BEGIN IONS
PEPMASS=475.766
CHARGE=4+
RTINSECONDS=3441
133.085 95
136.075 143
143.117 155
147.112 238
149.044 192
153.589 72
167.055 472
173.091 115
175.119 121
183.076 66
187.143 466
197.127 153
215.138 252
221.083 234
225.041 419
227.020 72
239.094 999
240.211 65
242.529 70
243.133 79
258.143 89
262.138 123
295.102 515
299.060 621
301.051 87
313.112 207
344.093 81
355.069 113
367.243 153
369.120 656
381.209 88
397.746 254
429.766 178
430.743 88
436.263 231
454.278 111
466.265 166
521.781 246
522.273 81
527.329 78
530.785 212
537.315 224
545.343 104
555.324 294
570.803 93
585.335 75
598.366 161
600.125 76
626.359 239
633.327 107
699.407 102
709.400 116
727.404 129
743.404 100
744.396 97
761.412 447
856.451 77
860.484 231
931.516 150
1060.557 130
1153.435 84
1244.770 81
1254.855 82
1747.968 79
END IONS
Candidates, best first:
1. RPISTATIEAVTDRIEK (prob. 99%)
Matched intensity: 36%
From protein: Transcriptional repressor NrdR (nrdR, A0A0K2G6T1)
Residues: 77-93
Protein's organism: Nitrospira moscoviensis
Precursor neutral mass: 1899.035 Da
Fragment annotation:
147.112,y1
545.343,y4
761.412,y6
381.209,y6(2+)
860.484,y7
430.743,y7(2+)
931.516,y8
466.265,y8(2+)
1060.557,y9
530.785,y9(2+)
367.243,b3
454.278,b4
555.324,b5
626.359,b6
727.404,b7
258.143,y2-18
527.329,y4-18
743.404,y6-18
521.781,y9-18(2+)
522.273,y9-17(2+)
175.119,b3-18(2+)
436.263,b4-18
537.315,b5-18
709.400,b7-18
598.366,a6
699.407,a7

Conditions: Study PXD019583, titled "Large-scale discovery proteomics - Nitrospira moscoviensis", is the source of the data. The origin of the sample is Nitrospira moscoviensis. Sample conditions: run type: fraction series; strain: M-1; genome: NZ_CP011801.1; material: cells; medium: NOB mineral salts medium with nitrite; setting: membrane bioreactor, steady state; extract: soluble protein fraction, high pH reversed-phase fractionated; fraction: high pH fraction 4. Proteins were cut into peptides with trypsin. The instrument used was Q Exactive.